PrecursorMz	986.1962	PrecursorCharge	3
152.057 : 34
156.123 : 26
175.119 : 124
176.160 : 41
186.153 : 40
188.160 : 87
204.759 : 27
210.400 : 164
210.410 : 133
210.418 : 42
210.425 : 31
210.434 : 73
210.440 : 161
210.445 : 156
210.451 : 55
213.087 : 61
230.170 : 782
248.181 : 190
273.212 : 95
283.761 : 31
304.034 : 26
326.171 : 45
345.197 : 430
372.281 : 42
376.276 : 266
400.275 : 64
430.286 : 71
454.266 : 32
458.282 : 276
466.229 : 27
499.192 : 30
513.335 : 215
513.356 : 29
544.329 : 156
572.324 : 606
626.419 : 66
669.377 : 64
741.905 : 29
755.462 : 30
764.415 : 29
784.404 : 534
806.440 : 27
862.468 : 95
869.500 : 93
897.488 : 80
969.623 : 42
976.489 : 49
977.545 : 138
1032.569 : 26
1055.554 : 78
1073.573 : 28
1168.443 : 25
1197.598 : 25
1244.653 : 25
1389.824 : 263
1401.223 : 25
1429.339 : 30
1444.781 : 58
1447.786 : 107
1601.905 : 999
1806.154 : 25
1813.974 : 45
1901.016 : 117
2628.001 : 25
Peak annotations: int PD 213.087 | intact tag 230.170 | int PDI 326.171 | b(1)+ 345.197 | y(1)+ 376.276 | a(2)+ 430.286 | b(2)+ 458.282 | y(2)+ 513.335 | a(3)+ 544.329 | b(3)+ 572.324 | y(3)+ 626.419 | b(4)+ 669.377 | y(4)+ 755.462 | int K[TMT6plex]YNE 764.415 | b(5)+ 784.404 | y(5)+ 869.500 | b(6)+ 897.488 | int PDK[TMT6plex]YNE 976.489 | y(6)+ 1032.569 | b(8)+ 1055.554 | y(7)+ 1389.824 | y(9)+ 1601.905 | y(12)+ 1901.016
Proposed peptide: [TMT6plex]-DLNPDIGTPSDPDK[TMT6plex]YNELHK[TMT6plex] picked at isotope +1
Estimated confidence: 0.99
Molecular formula: C122[13C]12H210N29[15N]3O42 | Theoretical neutral mass: 2954.5594 Da | Intensity explained: 68% | Bonds covered: 15 of 19 | Protein: L-lactate dehydrogenase (A0A289ZEQ2) | Position in protein: 214-233 | Measured neutral mass: 2955.567 Da (M+1 peak) | Residues the ladder does not order: G7-T8, P9-D11, P12-D13

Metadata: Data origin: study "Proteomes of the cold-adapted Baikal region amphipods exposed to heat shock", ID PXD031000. Recorded for this sample: organism: Eulimnogammarus cyaneus; material: whole body; mixed conditions: heat shock (24.6 °C, 24 h), control 6 °C before and after exposition, pooled reference. The protease used was trypsin. The instrument used was Q Exactive. Note that fragments of known charge are reported as if singly charged.